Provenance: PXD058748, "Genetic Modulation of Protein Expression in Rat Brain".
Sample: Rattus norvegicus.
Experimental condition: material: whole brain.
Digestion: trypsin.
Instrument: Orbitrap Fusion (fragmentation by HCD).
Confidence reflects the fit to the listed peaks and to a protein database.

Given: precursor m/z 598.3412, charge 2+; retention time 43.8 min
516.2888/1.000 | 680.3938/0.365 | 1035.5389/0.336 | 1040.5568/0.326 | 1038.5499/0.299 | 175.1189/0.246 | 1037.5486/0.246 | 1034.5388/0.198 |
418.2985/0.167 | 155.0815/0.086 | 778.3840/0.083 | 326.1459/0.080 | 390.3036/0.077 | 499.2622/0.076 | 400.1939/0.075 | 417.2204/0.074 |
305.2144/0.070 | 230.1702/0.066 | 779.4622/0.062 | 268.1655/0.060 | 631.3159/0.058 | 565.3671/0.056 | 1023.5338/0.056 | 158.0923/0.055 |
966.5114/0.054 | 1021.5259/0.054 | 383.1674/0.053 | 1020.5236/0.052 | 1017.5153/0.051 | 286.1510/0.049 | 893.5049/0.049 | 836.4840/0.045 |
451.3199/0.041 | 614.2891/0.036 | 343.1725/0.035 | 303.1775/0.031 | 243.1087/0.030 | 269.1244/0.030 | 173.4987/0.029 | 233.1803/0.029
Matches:
* (tmtpro)-LFDVGGQR 99%
Mods: a TMTpro tag on the N-terminus | Calculated mass: 1194.6682 Da | Bond coverage: 7 of 7 | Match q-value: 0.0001 | Taxon: Rattus norvegicus | Precursor neutral mass: 1194.668 Da
Peak annotations: 516.2888: y5; 680.3938: b3; 175.1189: y1; 418.2985: b1; 778.3840: y7; 390.3036: a1; 499.2622: y5-17; 400.1939: y4-17; 417.2204: y4; 305.2144: whole tag; 779.4622: b4; 631.3159: y6; 565.3671: b2; 158.0923: y1-17; 286.1510: y2-17; 893.5049: b6; 836.4840: b5; 614.2891: y6-17; 343.1725: y3-17; 303.1775: y2; 243.1087: int. GGQ